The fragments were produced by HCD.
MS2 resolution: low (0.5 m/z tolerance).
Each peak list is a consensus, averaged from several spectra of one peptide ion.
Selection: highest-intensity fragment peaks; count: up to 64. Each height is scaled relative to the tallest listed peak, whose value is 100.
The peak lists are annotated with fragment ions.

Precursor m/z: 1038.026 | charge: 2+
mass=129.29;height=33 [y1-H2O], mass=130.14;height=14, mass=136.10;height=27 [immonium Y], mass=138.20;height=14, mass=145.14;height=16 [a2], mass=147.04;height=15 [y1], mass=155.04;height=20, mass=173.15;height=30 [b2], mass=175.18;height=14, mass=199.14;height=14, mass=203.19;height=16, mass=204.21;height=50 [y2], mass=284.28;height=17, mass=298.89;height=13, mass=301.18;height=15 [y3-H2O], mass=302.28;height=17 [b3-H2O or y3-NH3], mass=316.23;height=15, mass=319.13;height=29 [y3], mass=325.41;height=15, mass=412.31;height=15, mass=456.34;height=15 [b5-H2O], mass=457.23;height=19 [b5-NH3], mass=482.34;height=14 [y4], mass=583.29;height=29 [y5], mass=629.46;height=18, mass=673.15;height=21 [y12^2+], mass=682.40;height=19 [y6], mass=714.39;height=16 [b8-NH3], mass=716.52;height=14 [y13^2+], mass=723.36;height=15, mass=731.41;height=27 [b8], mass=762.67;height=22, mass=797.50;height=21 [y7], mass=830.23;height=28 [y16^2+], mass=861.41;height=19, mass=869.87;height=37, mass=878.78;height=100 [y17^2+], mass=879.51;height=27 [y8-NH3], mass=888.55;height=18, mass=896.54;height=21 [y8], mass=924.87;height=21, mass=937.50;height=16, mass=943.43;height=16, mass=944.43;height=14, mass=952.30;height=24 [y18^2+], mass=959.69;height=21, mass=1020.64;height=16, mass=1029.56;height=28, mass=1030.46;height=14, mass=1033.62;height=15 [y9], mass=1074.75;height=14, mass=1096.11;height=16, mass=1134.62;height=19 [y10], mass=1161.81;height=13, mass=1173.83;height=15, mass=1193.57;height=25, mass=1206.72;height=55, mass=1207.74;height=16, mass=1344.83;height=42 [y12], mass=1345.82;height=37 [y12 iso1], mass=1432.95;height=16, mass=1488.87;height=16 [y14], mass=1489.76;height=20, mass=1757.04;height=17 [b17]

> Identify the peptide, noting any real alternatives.
TAFPGLGSPITHVDVTYDGK - confident

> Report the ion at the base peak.
Identity of m/z 878.78: y17^2+ - the last 17 residues (PGLGSPITHVDVTYDGK), charge 2+.

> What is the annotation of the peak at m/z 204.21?
The signal at m/z 204.21 corresponds to y2, namely the last 2 residues (GK), charge 1+.

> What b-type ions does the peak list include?
b2, b8 and b17.